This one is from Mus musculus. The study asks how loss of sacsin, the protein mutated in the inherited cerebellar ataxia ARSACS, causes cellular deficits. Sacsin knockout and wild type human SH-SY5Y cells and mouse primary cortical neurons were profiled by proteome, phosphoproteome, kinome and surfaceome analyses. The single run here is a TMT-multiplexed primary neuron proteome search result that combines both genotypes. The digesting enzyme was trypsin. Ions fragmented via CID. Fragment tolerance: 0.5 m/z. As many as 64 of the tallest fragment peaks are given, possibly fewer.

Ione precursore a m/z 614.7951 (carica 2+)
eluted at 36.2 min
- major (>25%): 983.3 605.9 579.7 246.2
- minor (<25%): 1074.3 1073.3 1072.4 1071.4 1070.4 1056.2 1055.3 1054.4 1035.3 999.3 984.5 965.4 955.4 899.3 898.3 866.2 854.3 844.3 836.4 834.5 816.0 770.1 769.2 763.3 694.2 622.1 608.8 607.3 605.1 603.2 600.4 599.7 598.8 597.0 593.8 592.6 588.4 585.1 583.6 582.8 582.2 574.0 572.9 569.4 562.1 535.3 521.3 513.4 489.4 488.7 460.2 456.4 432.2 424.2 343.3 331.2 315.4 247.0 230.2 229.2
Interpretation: (tmt)-TEFSC(cam)EAR
Estimated confidence: very strong
Modified residues: a TMT 6/10/11-plex tag on the N-terminus and carbamidomethylation on C5
Calculated mass: 1227.5757 Da
Share of listed intensity explained: 52%
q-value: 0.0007
Protein match: Tyrosine-protein kinase receptor TYRO3 (Tyro3, P55144)
Protein's organism: Mus musculus
Precursor neutral mass: 1227.576 Da
Matched peaks:
- 246.2: y2
- 331.2: b1
- 432.2: a2
- 460.2: b2
- 605.1: y5-NH3
- 605.9: prec-H2O++
- 607.3: b3
- 622.1: y5
- 694.2: b4
- 769.2: y6
- 770.1: y6 isotope
- 836.4: b5-H2O
- 854.3: b5
- 898.3: y7
- 899.3: y7 isotope
- 955.4: a6
- 965.4: b6-H2O
- 983.3: b6
- 984.5: b6 isotope
- 1054.4: b7
- 1055.3: b7 isotope